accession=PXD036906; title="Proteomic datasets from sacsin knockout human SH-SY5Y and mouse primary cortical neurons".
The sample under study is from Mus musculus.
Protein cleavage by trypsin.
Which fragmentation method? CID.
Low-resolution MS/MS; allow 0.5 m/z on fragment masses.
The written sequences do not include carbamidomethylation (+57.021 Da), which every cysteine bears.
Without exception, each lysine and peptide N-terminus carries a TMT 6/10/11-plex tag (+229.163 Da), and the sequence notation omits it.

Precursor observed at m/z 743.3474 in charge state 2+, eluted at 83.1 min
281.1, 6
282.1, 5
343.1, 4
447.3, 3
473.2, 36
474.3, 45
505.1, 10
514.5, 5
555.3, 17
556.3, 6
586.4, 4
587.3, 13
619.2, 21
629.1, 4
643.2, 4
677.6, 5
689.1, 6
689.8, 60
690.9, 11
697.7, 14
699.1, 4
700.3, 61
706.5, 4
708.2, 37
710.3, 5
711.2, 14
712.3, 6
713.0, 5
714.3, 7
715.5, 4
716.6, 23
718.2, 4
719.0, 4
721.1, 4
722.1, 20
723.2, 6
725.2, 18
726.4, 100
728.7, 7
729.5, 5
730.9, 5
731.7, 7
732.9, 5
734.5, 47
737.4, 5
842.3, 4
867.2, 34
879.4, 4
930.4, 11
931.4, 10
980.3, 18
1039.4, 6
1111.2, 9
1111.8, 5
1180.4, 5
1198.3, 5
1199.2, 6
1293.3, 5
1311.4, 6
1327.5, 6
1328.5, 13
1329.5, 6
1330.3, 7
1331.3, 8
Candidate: GCCMEIMSLR [secure]
Modified residues: only the fixed ones
Molecular formula: C56[13C]4H105N16[15N]O18S4
Calculated monoisotopic mass: 1484.6811 Da
Precursor mass error: -0.6 ppm
Matched intensity: 20%
Backbone bonds with an ion: 7 of 9
Annotation: 619.2 [y5] | 879.4 [y7 +ME] | 1039.4 [y8 +C] | 447.3 [b2 +GC] | 867.2 [b5 +CME] | 980.3 [b6 +I] | 1111.2 [b7 +M] | 1198.3 [b8 +S] | 1311.4 [b9 +L] | 1180.4 [b8-18] | 1293.3 [b9-18] | 710.3 [a4] | 734.5 [precursor-18^2+]